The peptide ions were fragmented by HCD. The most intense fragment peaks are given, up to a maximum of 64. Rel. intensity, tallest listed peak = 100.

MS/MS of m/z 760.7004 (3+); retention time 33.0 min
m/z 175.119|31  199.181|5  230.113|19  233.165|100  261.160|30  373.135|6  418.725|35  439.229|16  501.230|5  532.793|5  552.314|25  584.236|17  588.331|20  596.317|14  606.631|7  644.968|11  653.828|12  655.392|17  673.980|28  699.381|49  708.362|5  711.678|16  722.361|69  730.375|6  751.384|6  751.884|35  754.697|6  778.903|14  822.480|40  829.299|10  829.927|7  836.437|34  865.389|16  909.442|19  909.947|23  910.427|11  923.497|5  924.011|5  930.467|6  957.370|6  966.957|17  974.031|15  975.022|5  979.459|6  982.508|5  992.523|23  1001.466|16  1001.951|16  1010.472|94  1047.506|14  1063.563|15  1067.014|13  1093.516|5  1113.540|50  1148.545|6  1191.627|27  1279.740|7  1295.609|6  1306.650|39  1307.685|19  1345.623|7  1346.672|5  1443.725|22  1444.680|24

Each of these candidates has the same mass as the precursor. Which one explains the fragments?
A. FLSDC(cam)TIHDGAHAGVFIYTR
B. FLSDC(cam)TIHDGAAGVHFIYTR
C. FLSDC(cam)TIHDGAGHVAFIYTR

The answer is B. How many b and y ions match? 17 for A, 20 for B and 17 for C.

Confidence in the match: 99%
Assignments:
a(2): 233.165
y(18)^2: 1010.472
y(13)^2: 722.361
y(5): 699.381
y(12): 1306.650
y(6)^2: 418.725
y(6): 836.437
y(1): 175.119
b(2): 261.160
y(18)^3: 673.980
y(11): 1191.627
y(4): 552.314
y(16)^2 13C: 909.947
y(8): 992.523
y(13): 1443.725
y(16)^2: 909.442
y(17)^2: 966.957
y(19)^3: 711.678
y(3): 439.229
y(18)-18^2: 1001.466
y(18)-17^2: 1001.951
y(9): 1063.563
y(11)^2: 596.317
y(14)^2: 778.903
y(19)^2: 1067.014
y(12)^2: 653.828
y(17)^3: 644.968
precursor-18^3: 754.697